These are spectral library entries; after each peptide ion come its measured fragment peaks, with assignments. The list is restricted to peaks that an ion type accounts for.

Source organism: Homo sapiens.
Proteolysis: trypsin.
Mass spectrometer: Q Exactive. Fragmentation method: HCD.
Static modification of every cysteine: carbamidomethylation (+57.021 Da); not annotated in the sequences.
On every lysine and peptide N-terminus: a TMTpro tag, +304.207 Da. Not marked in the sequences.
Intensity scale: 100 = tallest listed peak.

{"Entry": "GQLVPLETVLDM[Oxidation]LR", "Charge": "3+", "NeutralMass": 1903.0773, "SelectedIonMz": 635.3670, "mz": [490.294, 603.378, 183.149, 702.447, 1138.647, 211.144, 575.383, 371.240, 799.467, 928.510, 362.236, 599.351, 462.300, 175.119, 340.187, 663.349, 674.452, 1041.594, 698.420, 305.214, 486.267, 863.464, 992.507, 435.238, 550.266, 441.234, 1202.644], "intensity": [100, 89, 43, 39, 31, 26, 25, 24, 18, 17, 15, 15, 14, 13, 11, 10, 9, 9, 8, 8, 7, 7, 7, 6, 6, 5, 4], "assignment": ["b2", "b3", "internal PL-CO", "b4", "y10-CH4SO", "internal PL", "a3", "y3-CH4SO", "y7-CH4SO", "y8-CH4SO", "b1", "y5-CH4SO", "a2", "y1", "internal PLE", "y5", "a4", "y9-CH4SO", "y6-CH4SO", "whole tag", "y4-CH4SO", "y7", "y8", "y3", "y4", "internal PLET", "y10"]}
Estimated confidence: 99%

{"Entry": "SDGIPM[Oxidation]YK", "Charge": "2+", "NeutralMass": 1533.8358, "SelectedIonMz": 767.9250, "mz": [794.473, 677.378, 649.383, 564.294, 507.273, 451.320, 305.214, 735.925, 858.471, 614.383, 392.246, 774.431, 964.578, 697.423], "intensity": [100, 76, 69, 65, 42, 40, 31, 29, 23, 23, 13, 9, 8, 7], "assignment": ["y4-CH4SO", "b4", "a4", "b3", "b2", "y1", "whole tag", "parent-CH4SO++", "y4", "y2", "b1", "b5", "y6-CH4SO", "y3-CH4SO"]}
Estimated confidence: 99%

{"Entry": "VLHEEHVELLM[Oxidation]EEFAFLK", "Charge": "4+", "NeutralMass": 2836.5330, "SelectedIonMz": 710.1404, "mz": [120.081, 451.320, 639.344, 695.886, 564.404, 525.289, 752.428, 574.823, 110.072, 102.055, 825.946, 912.511, 464.260, 890.467, 782.511, 404.283, 277.085, 517.367, 426.565, 191.118, 305.214, 954.989, 456.759, 551.301, 406.128, 219.113, 550.966, 654.427, 1049.570, 259.093], "intensity": [100, 79, 73, 57, 47, 33, 24, 20, 14, 14, 13, 11, 10, 9, 8, 8, 8, 8, 8, 7, 7, 7, 6, 5, 5, 5, 5, 5, 5, 4], "assignment": ["immonium F", "y1", "b8++", "b9++", "y2", "b6++", "b10++", "b7++", "immonium H", "immonium E", "b11++", "b5", "b9+++", "b12++", "y4", "b1", "internal M[Oxidation]E", "b2", "b8+++", "internal FA-CO", "whole tag", "b13++", "b5++", "b11+++ isotope", "internal M[Oxidation]EE", "internal FA", "b11+++", "b3", "b6", "internal EE"]}
Estimated confidence: 99%